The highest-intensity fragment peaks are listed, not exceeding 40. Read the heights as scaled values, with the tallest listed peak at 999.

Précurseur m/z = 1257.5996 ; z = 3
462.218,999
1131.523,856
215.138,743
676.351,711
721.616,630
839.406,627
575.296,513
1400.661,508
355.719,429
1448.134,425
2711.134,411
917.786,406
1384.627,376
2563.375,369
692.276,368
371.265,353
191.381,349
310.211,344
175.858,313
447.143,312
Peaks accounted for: 215.138 b2; 310.211 b3-H2O; 462.218 y4; 575.296 y5; 676.351 y6; 839.406 y7; 1131.523 y9
Best hit: LTLACGGVALNSFDDLSPDCLGHAGLVYEYTLGEEK
Probability: 60%
Alternatives: other, probability 40%
Neutral mass: 3769.777 Da

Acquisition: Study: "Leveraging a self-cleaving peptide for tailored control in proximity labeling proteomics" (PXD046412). In terms of species, the sample is from Homo sapiens. Conditions of this sample: material: cells; extract: streptavidin pull-down of biotinylated proteins. The digest was prepared with trypsin. The instrument used was Q Exactive HF. Where isotope peaks gave a fragment's charge, it was converted to its singly charged m/z.